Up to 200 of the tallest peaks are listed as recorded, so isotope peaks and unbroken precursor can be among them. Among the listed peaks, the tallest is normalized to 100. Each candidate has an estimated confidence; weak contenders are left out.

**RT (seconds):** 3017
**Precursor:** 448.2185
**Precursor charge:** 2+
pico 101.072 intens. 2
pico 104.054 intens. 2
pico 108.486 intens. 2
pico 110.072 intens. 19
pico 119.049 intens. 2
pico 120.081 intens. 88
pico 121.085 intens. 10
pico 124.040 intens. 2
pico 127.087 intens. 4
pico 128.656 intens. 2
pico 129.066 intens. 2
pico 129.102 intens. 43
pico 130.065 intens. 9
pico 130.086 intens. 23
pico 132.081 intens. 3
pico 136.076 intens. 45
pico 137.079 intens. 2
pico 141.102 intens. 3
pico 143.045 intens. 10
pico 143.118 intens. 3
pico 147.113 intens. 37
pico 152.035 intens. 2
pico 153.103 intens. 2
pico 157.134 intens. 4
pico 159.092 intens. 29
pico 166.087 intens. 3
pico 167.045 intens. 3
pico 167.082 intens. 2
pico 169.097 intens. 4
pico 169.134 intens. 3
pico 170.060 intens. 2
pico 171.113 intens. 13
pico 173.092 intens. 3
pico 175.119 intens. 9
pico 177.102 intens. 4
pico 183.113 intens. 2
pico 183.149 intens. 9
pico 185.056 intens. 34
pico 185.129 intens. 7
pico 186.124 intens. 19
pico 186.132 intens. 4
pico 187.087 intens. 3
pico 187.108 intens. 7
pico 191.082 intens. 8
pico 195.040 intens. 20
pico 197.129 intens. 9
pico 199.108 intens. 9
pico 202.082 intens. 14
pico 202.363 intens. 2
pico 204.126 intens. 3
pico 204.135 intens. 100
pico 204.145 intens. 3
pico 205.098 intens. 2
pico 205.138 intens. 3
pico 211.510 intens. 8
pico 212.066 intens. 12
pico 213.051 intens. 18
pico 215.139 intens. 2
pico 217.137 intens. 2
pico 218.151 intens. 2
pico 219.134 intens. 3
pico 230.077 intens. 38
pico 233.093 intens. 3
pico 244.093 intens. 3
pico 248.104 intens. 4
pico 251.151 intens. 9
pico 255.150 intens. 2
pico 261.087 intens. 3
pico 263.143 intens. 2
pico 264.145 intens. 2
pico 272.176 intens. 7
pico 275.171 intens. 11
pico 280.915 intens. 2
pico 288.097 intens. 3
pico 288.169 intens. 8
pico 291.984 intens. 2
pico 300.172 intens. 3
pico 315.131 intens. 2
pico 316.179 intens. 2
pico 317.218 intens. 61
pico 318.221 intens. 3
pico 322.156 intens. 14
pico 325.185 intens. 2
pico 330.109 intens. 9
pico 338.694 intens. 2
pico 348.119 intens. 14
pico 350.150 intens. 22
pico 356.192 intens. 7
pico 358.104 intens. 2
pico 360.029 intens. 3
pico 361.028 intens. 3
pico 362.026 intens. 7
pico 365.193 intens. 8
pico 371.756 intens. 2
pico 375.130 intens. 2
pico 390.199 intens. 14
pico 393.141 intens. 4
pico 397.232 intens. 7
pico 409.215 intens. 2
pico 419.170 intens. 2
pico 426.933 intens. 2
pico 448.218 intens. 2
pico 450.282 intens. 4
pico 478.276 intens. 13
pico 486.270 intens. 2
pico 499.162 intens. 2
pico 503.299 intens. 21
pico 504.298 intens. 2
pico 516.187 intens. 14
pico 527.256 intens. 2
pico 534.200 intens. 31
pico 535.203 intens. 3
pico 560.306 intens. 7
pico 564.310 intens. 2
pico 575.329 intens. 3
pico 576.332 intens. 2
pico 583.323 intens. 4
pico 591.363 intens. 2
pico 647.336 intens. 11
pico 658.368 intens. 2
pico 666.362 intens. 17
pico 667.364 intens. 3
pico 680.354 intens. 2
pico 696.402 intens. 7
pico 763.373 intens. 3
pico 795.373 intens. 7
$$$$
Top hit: DNYWLGK
Match probability: 0.99
Calculated mass: 894.4236 Da | Share of listed intensity explained: 44% | Bond coverage: 5 of 6 | Source protein: Cytosolic non-specific dipeptidase (CNDP2, Q96KP4) | Residues: 195-201 | Cleavage: one end was not made by the enzyme | Residues whose order the peaks leave open: D1-N2
Fragment assignments: 147.113 is y1; 204.135 is y2; 317.218 is y3; 503.299 is y4; 666.362 is y5; 230.077 is b2; 393.141 is b3; 129.102 is y1-H2O; 130.086 is y1-NH3; 186.124 is y2-H2O; 187.108 is y2-NH3; 486.270 is y4-NH3; 763.373 is y6-NH3; 212.066 is b2-H2O; 213.051 is b2-NH3; 375.130 is b3-H2O; 202.082 is a2; 448.218 is precursor++; 136.076 is imm Y; 159.092 is imm W; 137.079 is imm Y iso1; 205.138 is y2 iso1; 318.221 is y3 iso1; 504.298 is y4 iso1; 667.364 is y5 iso1

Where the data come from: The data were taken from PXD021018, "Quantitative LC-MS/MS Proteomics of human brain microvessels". organism=Homo sapiens. Recorded for this sample: material: brain microvessels; extract: tryptic peptides (FASP). Proteolysis was carried out with trypsin. Run on Q Exactive HF, fragmented with HCD.